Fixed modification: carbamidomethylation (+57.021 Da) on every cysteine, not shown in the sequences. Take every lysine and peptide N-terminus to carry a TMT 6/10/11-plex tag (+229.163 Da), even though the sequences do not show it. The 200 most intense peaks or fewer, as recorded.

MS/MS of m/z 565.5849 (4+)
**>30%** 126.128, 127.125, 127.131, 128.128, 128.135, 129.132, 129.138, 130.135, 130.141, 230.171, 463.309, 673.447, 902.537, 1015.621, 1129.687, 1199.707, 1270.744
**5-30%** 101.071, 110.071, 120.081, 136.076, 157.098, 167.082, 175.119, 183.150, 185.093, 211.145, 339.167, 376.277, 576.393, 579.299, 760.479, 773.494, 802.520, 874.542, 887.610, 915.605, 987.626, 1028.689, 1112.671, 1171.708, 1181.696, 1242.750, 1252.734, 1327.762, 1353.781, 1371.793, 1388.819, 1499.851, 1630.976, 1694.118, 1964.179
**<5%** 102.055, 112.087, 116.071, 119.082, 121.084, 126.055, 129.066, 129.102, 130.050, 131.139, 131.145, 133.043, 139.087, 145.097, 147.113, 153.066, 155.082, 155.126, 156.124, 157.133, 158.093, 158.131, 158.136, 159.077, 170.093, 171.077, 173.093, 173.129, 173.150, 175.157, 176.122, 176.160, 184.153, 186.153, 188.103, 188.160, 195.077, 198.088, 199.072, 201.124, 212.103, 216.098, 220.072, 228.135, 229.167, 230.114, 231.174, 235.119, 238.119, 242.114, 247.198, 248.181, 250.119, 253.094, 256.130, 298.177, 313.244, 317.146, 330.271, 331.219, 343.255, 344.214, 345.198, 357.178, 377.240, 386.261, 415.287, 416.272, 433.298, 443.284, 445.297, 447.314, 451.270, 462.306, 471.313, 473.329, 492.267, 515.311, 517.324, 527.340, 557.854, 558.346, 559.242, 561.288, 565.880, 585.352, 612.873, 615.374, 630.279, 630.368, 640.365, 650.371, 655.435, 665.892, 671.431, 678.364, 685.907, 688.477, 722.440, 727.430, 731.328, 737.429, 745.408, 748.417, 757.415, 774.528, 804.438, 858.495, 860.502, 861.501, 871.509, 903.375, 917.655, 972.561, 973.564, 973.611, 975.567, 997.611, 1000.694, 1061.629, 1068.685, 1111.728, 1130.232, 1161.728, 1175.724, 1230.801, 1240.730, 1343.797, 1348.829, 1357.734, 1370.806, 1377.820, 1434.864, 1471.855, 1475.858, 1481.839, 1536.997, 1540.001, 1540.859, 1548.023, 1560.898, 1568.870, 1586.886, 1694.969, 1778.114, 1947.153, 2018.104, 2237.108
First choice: DAKEIPSATQSPISK - 99%
Molecular formula: C91[13C]12H174N21[15N]3O31; Precursor mass error: +0.6 ppm; Matched intensity: 73%; Backbone bonds with an ion: 14 of 14; Source protein: Myb-binding protein 1A (MYBBP1A, Q9BQG0); Residues: 1153-1167; Precursor neutral mass: 2258.310 Da; Residues the ladder does not order: none
Assignments: 376.277 y1, 463.309 y2, 576.393 y3, 673.447 y4, 760.479 y5, 615.374 y13³⁺, 345.198 b1, 773.494 b3, 902.537 b4, 1015.621 b5, 1112.671 b6, 1199.707 b7, 1270.744 b8, 1371.793 b9, 1499.851 b10, 1586.886 b11, 445.297 y2-H2O, 655.435 y4-H2O, 871.509 y6-NH3, 972.561 y7-NH3, 997.611 b5-H2O, 1181.696 b7-H2O, 1252.734 b8-H2O, 1353.781 b9-H2O, 1481.839 b10-H2O, 1568.870 b11-H2O, 874.542 a4, 987.626 a5, 1171.708 a7, 1242.750 a8, 1343.797 a9, 1471.855 a10, 145.097 int AT-CO, 155.082 int AT-H2O, 157.098 int PS-CO, 159.077 int SA, 167.082 int PS-H2O, 173.093 int AT, 173.129 int IS-CO, 183.150 int IP-CO, 185.093 int PS, 188.103 int QS-CO, 198.088 int QS-H2O, 201.124 int IS, 211.145 int IP, 212.103 int TQ-H2O, 216.098 int QS, 230.114 int TQ, 238.119 int PSA-H2O, 256.130 int PSA, 298.177 int IPS, 317.146 int TQS, 357.178 int PSAT, 558.346 int AKE, 671.431 int AKEI, 101.071 immonium Q, 102.055 immonium E, 230.171 cleaved tag, 126.128 reporter, 127.125 reporter, 127.131 reporter, 128.128 reporter, 128.135 reporter, 129.132 reporter, 129.138 reporter, 130.135 reporter, 130.141 reporter, 131.139 reporter, 131.145 reporter, 184.153 int IP-CO M+1, 231.174 cleaved tag M+1

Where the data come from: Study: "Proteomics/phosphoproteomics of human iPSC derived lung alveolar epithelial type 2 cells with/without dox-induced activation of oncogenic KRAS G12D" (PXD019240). Organism of origin: Homo sapiens. Sample conditions: strain: iPSC line with NKX2-1 GFP and SFTPC tdTomato reporters; material: iPSC-derived alveolar epithelial type 2 cells; genotype: doxycycline-inducible KRAS G12D in AAVS1; extract: whole proteome; tmt mix: doxycycline vs vehicle. Digestion: trypsin. Instrument: Q Exactive HF-X. Processing: isotope clusters collapsed and converted to charge 1; other peaks left as measured.